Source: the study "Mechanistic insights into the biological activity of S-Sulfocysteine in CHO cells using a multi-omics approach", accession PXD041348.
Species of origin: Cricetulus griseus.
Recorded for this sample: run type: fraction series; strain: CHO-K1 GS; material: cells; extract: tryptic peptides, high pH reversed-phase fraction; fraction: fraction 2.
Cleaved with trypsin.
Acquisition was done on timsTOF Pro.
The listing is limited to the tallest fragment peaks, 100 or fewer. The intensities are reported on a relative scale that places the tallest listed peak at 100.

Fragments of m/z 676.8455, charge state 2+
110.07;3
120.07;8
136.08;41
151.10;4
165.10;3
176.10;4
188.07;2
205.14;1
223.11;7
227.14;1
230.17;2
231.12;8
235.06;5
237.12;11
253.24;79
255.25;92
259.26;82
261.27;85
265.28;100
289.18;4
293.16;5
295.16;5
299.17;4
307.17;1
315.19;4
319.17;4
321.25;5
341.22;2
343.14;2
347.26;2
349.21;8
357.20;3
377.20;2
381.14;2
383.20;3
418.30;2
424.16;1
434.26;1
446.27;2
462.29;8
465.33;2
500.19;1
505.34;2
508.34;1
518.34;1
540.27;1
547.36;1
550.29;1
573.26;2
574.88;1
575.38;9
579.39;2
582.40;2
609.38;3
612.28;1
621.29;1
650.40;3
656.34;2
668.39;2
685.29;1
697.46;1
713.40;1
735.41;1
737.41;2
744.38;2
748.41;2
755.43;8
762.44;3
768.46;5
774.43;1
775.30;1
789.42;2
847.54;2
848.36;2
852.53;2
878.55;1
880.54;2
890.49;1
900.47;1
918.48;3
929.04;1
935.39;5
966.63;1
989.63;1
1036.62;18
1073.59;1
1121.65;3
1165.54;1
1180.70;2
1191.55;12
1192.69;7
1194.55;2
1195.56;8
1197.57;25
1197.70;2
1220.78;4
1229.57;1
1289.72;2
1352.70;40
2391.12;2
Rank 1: (tmtpro)-ISYSYMER
Chance of being right: 55%
Explained peaks: 136.08 [immonium Y]; 755.43 [b4]; 935.39 [y7]; 918.48 [b5]; 650.40 [b3-18]; 418.30 [b1]; 737.41 [b4-18]; 505.34 [b2]; 668.39 [b3]; 848.36 [y6]; 685.29 [y5]; 900.47 [b5-18]; 890.49 [a5]